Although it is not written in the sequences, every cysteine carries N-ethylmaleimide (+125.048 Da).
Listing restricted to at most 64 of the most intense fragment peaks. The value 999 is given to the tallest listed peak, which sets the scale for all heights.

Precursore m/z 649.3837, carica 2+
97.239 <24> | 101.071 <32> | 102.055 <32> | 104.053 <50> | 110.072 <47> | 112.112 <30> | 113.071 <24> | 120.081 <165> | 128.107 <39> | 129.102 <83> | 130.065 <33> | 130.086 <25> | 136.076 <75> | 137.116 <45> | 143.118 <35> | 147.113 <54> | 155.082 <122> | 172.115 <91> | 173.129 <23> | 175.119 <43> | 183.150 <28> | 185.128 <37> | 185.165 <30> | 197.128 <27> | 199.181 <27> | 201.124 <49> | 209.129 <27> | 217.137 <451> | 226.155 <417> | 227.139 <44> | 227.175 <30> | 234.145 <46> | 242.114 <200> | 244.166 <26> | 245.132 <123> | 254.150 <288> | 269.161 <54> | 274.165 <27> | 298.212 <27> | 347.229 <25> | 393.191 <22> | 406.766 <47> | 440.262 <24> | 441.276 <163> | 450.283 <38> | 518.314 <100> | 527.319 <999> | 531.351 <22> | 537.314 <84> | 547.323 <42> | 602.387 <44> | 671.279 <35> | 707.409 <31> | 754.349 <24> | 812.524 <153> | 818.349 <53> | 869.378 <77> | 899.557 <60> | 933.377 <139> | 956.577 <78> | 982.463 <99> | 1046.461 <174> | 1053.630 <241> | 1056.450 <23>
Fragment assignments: y11++ 527.319, a2 217.137, y11 1053.630, internal PGS 242.114, y9-H2O++ 441.276, y8 812.524, b2 245.132, internal PG 155.082, y11-H2O++ 518.314, y1-H2O 129.102, y10 956.577, y9 899.557, y1 147.113, immonium M 104.053, internal LS 201.124, y8++ 406.766, y2 234.145, y6 602.387, y9++ 450.283, internal LA 185.128, internal IL 227.175, internal AIL 298.212, internal IL-CO 199.181, y3 347.229, y1-NH3 130.086, internal LS-CO 173.129, y5 531.351
Candidate peptides: {"MIPGSPLAAILSK": "99%"}
Formula: C59H104N14O16S | Theoretical neutral mass: 1296.7475 Da | Share of listed intensity explained: 57% | Backbone bonds with an ion: 9 of 12 | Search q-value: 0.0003 | From protein: tRNA (guanine(26)-N(2))-dimethyltransferase (Trm1, Q9VK89) | Protein positions: 465-477 | Taxon: Drosophila melanogaster | Precursor neutral mass: 1296.753 Da | Order not shown by the fragments: M1-I2, P6-L7, A9-I10

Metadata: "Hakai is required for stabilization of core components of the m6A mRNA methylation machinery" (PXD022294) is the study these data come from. Species of origin: Drosophila melanogaster. Sample details: strain: S2R+; material: cells; silac mix: Hakai knockdown (heavy) vs lacZ control knockdown (light), forward. The peptides come from proteins digested with trypsin. Mass spectrometer: Q Exactive Plus. Fragmentation method: HCD.